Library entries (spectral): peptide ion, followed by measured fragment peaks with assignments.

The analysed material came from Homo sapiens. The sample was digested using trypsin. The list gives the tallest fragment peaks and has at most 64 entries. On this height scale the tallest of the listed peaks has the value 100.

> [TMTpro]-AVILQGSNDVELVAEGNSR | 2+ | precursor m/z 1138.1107
BEGIN PEAKS
165.823 <6>
175.118 <21> "y1"
230.169 <15>
253.782 <6>
262.150 <6> "y2"
305.213 <19> "cleaved tag"
342.202 <6> "int VEL"
348.255 <19> "a1"
359.165 <7> "y3-NH3"
371.214 <10>
376.250 <100> "b1"
378.393 <6>
418.297 <8>
433.214 <35> "y4"
447.324 <21> "a2"
451.320 <7>
468.574 <7>
475.319 <58> "b2"
482.993 <6>
529.274 <6>
542.289 <8>
560.408 <14> "a3"
563.260 <9>
588.403 <57> "b3"
612.219 <6>
633.294 <16> "y6"
701.487 <20> "b4"
732.361 <13> "y7"
829.545 <17> "b5"
845.446 <28> "y8"
855.462 <7>
956.475 <8> "y9-H2O"
974.485 <11> "y9"
1073.555 <67> "y10"
1162.240 <6>
1171.555 <8> "y11-NH3"
1188.581 <54> "y11"
1257.610 <8>
1286.593 <16>
1303.616 <11>
1304.615 <15>
1389.652 <7> "y13"
1390.653 <11> "y13 isotope"
1431.766 <9>
1446.678 <13> "y14"
1447.675 <48>
1537.733 <6>
1557.712 <10> "y15-NH3"
1558.706 <24>
1575.735 <13>
1576.741 <14>
1597.909 <6>
1647.808 <7>
1687.815 <10> "y16"
1688.815 <29>
1689.817 <40>
1728.375 <7>
1801.897 <12>
1802.901 <21>
1856.935 <6>
1900.962 <9>
1972.999 <7>
1980.193 <17>
1980.375 <9>
END PEAKS
Probability correct: 0.99

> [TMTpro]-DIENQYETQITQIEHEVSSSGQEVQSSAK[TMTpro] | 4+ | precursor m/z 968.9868
BEGIN PEAKS
228.133 <8> "int VQ"
230.113 <13> "int TQ"
230.169 <17>
241.081 <8>
267.108 <10> "int EH"
293.112 <9> "int YE"
305.213 <12> "cleaved tag"
315.129 <8> "int GQE"
388.287 <11>
420.240 <36> "b1"
451.319 <88> "y1"
452.738 <11>
522.356 <67> "y2"
533.324 <35> "b2"
534.269 <13>
609.388 <67> "y3"
649.817 <8>
662.367 <52> "b3"
696.420 <100> "y4"
738.340 <11>
776.410 <29> "b4"
806.466 <12> "y5-H2O"
807.453 <27> "y5-NH3"
824.478 <49> "y5"
837.408 <10>
904.468 <85> "b5"
923.546 <14> "y6"
951.494 <8>
1067.530 <31> "b6"
1068.533 <34> "b6 isotope"
1074.031 <8> "b15²⁺"
1074.532 <15> "b15²⁺ isotope"
1125.055 <9>
1130.544 <12>
1138.550 <14> "b16²⁺"
1139.053 <49>
1180.077 <8>
1188.084 <11> "b17²⁺"
1188.585 <29> "b17²⁺ isotope"
1189.088 <48> "b17²⁺ 2nd isotope"
1196.573 <47> "b7"
1197.575 <48> "b7 isotope"
1223.098 <11> "b18-NH3²⁺"
1232.103 <14>
1257.608 <9>
1266.612 <8> "b19-NH3²⁺"
1280.614 <8>
1284.586 <9>
1297.621 <18> "b8"
1298.623 <22> "b8 isotope"
1310.631 <10>
1397.674 <8>
1398.678 <9>
1408.667 <8>
1412.176 <13>
1413.629 <12>
1425.679 <19> "b9"
1426.681 <28> "b9 isotope"
1476.697 <13>
1526.721 <11>
1538.761 <13> "b10"
1539.763 <21> "b10 isotope"
1640.813 <12>
1881.953 <8>
END PEAKS
Probability correct: 0.99

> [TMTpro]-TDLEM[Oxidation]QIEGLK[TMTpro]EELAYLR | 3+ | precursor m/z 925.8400
BEGIN PEAKS
175.118 <28> "y1"
230.169 <32>
288.202 <7> "y2"
305.214 <13> "cleaved tag"
406.261 <15> "b1"
451.265 <8> "y3"
451.319 <9>
521.288 <68> "b2"
634.372 <22> "b3"
635.385 <35> "y5"
678.373 <8>
735.418 <9> "a4"
748.944 <22>
763.415 <55> "b4"
813.463 <8>
846.451 <16> "b5-CH4SO"
857.815 <7>
876.162 <7>
876.492 <18>
893.472 <23> "y7"
904.841 <65>
910.446 <10> "b5"
974.509 <25> "b6-CH4SO"
975.554 <14>
1038.507 <16> "b6"
1087.595 <11> "b7-CH4SO"
1088.595 <11> "b7-CH4SO isotope"
1096.616 <18>
1204.651 <8>
1216.633 <11> "b8-CH4SO"
1236.675 <16>
1241.671 <9>
1269.186 <8>
1270.186 <11>
1271.189 <28>
1273.656 <8> "b9-CH4SO"
1276.693 <16>
1277.190 <44>
1279.198 <50>
1279.698 <100>
1294.196 <11>
1311.193 <14>
1311.698 <25>
1325.769 <16> "y8"
1337.747 <11>
1340.757 <8>
1341.759 <23>
1470.802 <13>
1495.876 <26> "y10"
1496.880 <56>
1583.890 <8>
1584.890 <9>
1607.910 <8>
1608.903 <10>
1624.917 <27> "y11"
1625.921 <50> "y11 isotope"
1738.002 <15> "y12"
1739.004 <29> "y12 isotope"
1790.964 <7>
1793.980 <7>
1794.980 <12>
1867.061 <12>
1924.018 <11>
1950.101 <20>
END PEAKS
Probability correct: 0.99

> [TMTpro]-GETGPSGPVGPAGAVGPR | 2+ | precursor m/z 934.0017
BEGIN PEAKS
230.169 <9>
255.144 <4> "y2-NH3"
297.155 <3> "int PAGA"
305.213 <5> "cleaved tag"
312.166 <7> "y3-NH3"
329.192 <7> "y3"
362.235 <9> "b1"
425.250 <3>
453.245 <4> "int PAGAVG"
463.283 <7> "a2"
491.278 <17> "b2"
556.320 <5> "y6"
564.330 <4> "a3"
592.326 <7> "b3"
649.346 <7> "b4"
720.420 <4>
724.409 <9> "y8"
764.405 <7> "y9-NH3"
781.430 <17> "y9"
805.437 <3> "a6"
833.431 <7> "b6"
872.441 <3> "b7-H2O"
890.452 <11> "b7"
977.550 <11> "y11"
1017.547 <3> "y12-NH3"
1034.572 <18> "y12"
1058.578 <5> "a9"
1086.572 <9> "b9"
1121.604 <5> "y13"
1143.594 <6> "b10"
1201.639 <3> "y14-NH3"
1218.655 <16> "y14"
1219.658 <19> "y14 isotope"
1258.655 <3> "y15-NH3"
1275.677 <24> "y15"
1276.680 <27> "y15 isotope"
1333.703 <3>
1376.724 <23> "y16"
1377.727 <32> "y16 isotope"
1505.765 <6> "y17"
1506.770 <7> "y17 isotope"
1562.787 <6>
1563.791 <10>
1619.810 <3>
1620.812 <6>
1636.830 <4>
1637.831 <11>
1638.834 <17>
1649.849 <3>
1650.850 <4>
1663.838 <4>
1665.843 <5>
1666.845 <6>
1668.851 <7>
1689.842 <7>
1690.842 <12>
1692.851 <18>
1693.852 <21>
1706.862 <13>
1707.862 <47>
1708.863 <58>
1709.869 <72>
1710.871 <100>
1737.860 <6>
END PEAKS
Probability correct: 0.99

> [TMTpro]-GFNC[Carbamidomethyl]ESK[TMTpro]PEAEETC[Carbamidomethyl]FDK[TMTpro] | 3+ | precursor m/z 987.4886
BEGIN PEAKS
159.421 <2>
162.326 <2>
163.092 <2>
167.413 <2>
167.684 <2>
175.118 <2>
187.522 <2>
196.181 <2>
201.892 <2>
207.389 <2>
216.378 <2>
218.235 <2>
219.105 <2>
230.170 <12>
232.176 <3>
284.542 <2>
305.214 <10> "cleaved tag"
318.551 <2>
321.209 <100>
335.127 <2>
362.235 <8> "b1"
366.881 <2>
388.287 <7>
415.480 <2>
443.059 <2>
451.319 <15> "y1"
452.061 <2>
509.455 <2>
566.346 <3> "y2"
609.445 <2>
702.383 <3>
755.382 <3>
770.747 <2>
884.428 <3> "a5"
893.104 <3>
912.420 <6> "b5"
944.933 <2>
974.493 <3> "y5"
980.512 <3>
999.447 <5> "b6"
1016.479 <4>
1054.265 <2>
1103.536 <4> "y6"
1104.537 <4> "y6 isotope"
1200.601 <3>
1275.621 <4>
1286.602 <2>
1298.636 <3>
1403.665 <3>
1481.703 <2>
1491.842 <6>
1529.711 <8> "y10"
1536.963 <3>
1724.604 <3>
1754.871 <2>
1980.102 <5>
END PEAKS
Probability correct: 0.99